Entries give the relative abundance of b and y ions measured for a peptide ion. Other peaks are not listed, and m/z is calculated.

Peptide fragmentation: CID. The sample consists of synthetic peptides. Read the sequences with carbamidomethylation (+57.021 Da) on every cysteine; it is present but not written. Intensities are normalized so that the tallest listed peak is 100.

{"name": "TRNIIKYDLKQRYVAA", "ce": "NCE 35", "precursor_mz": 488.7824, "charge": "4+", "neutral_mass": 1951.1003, "mass": [161.092, 186.603, 243.145, 258.156, 260.160, 279.164, 290.166, 297.180, 316.859, 354.195, 355.201, 372.199, 373.217, 409.556, 418.243, 423.224, 445.266, 452.254, 458.602, 474.785, 485.283, 502.780, 510.635, 527.643, 532.298, 559.322, 564.990, 565.658, 579.325, 598.012, 598.367, 613.830, 621.691, 623.369, 677.878, 687.399, 707.383, 726.462, 734.420, 765.449, 835.478, 889.525, 896.515, 948.562, 1004.552, 1063.589, 1117.636, 1226.653], "i": [2, 1, 1, 1, 1, 1, 1, 1, 1, 3, 1, 4, 1, 2, 5, 1, 7, 5, 5, 100, 1, 72, 3, 1, 2, 7, 3, 2, 6, 78, 78, 13, 66, 8, 24, 1, 12, 3, 2, 1, 1, 1, 1, 1, 1, 1, 1, 1], "assignment": ["y2", "b3^2+", "b4^2+", "b2", "y3", "y7^3+", "y5^2+", "b7^3+", "y8^3+", "y6^2+", "y9^3+", "b3", "b9^3+", "y10^3+", "y7^2+", "y4", "b7^2+", "y11^3+", "b11^3+", "y8^2+", "b4", "b8^2+", "b12^3+", "y13^3+", "y9^2+", "b9^2+", "b13^3+", "y14^3+", "y5", "b14^3+", "b5", "y10^2+", "b15^3+", "b10^2+", "y11^2+", "b11^2+", "y6", "b6", "y12^2+", "b12^2+", "y7", "b7", "b14^2+", "y8", "b8", "y9", "b9", "y10"]}

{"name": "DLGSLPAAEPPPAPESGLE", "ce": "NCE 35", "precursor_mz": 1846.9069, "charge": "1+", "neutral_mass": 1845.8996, "mass": [534.241, 583.309, 631.293, 654.346, 702.330, 725.383, 799.383, 854.425, 896.436, 951.478, 993.489, 1048.531, 1122.531, 1145.584, 1193.568, 1216.621, 1264.606, 1313.674, 1361.658, 1442.716, 1474.742, 1529.748, 1561.774, 1586.770, 1618.796, 1699.854, 1731.880], "i": [1, 1, 5, 1, 1, 1, 4, 1, 13, 1, 100, 1, 4, 1, 1, 4, 1, 1, 12, 1, 1, 1, 1, 1, 1, 1, 1], "assignment": ["y5", "b6", "y6", "b7", "y7", "b8", "y8", "b9", "y9", "b10", "y10", "b11", "y11", "b12", "y12", "b13", "y13", "b14", "y14", "b15", "y15", "b16", "y16", "b17", "y17", "b18", "y18"]}

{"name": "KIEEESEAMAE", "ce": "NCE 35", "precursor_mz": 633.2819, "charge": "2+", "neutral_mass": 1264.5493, "mass": [219.098, 242.186, 315.161, 350.138, 371.229, 421.175, 423.198, 458.717, 500.271, 524.237, 550.218, 559.755, 637.250, 716.346, 766.292, 845.389, 895.335, 916.426, 1024.378, 1047.466, 1118.503, 1137.462], "i": [13, 3, 1, 6, 4, 5, 1, 5, 5, 11, 25, 100, 1, 4, 3, 10, 3, 16, 2, 50, 26, 5], "assignment": ["y2", "b2", "b5^2+", "y3", "b3", "y4", "b7^2+", "b8^2+", "b4", "b9^2+", "y5", "b10^2+", "y6", "b6", "y7", "b7", "y8", "b8", "y9", "b9", "b10", "y10"]}